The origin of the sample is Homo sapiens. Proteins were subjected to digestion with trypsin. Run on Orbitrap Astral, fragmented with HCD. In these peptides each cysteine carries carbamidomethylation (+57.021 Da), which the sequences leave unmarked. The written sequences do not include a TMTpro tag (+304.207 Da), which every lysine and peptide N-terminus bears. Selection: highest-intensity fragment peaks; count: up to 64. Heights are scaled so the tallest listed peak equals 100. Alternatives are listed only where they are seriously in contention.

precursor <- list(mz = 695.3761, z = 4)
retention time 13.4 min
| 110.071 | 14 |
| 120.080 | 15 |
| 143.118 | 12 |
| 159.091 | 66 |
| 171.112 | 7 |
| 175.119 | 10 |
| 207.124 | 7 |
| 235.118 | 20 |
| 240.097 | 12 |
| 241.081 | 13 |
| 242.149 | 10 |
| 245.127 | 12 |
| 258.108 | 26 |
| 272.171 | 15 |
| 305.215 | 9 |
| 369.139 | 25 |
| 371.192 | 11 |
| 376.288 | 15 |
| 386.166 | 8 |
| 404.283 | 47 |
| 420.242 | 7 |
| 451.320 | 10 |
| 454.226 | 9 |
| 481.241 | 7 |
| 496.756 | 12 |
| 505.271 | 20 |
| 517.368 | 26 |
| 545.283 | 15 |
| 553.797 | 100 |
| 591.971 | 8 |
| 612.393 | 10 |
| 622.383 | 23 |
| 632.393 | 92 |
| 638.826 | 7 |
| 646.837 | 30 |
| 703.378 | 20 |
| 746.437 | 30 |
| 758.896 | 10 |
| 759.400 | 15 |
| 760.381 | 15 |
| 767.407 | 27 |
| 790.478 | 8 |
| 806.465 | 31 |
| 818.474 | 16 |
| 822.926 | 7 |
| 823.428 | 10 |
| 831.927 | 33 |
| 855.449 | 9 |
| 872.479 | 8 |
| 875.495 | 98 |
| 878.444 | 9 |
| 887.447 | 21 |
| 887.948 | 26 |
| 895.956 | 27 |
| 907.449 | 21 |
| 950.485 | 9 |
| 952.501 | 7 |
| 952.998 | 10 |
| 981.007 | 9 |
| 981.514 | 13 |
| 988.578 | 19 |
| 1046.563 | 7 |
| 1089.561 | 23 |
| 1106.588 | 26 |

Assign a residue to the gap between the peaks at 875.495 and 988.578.
For a gap of 113.083, the match is leucine or isoleucine (L/I), with residue mass 113.084.

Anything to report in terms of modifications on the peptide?
No, none to report.

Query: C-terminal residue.
Arginine (R)

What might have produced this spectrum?
- VLDWGLQEQLWPHMEALRPR: 99%

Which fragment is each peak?
110.071,immonium H
143.118,internal GL-CO
159.091,immonium W
171.112,internal GL
175.119,y1+
207.124,internal PH-CO
235.118,internal PH
240.097,internal QE-H2O
242.149,internal LQ
258.108,internal QE
272.171,y2+
305.215,intact tag
371.192,internal LQE
376.288,a1+
386.166,internal QEQ
404.283,b1+
496.756,y8-NH3++
505.271,y8++
517.368,b2+
545.283,y9-NH3++
553.797,y9++
612.393,y5+
632.393,b3+
646.837,y10++
703.378,y11++
758.896,y12-NH3++
759.400,y12-NH3++ iso1
767.407,y12++
790.478,a4+
818.474,b4+
822.926,y13-H2O++
823.428,y13-H2O++ iso1
831.927,y13++
855.449,y7-NH3+
872.479,y7+
875.495,b5+
887.447,y14-NH3++
887.948,y14-NH3++ iso1
895.956,y14++
952.501,y15++
952.998,y15++ iso1
981.007,y16++
981.514,y16++ iso1
988.578,b6+
1089.561,y9-NH3+
1106.588,y9+

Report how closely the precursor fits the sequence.
The calculated m/z equals 695.3763; accordingly, the error equals -0.3 ppm.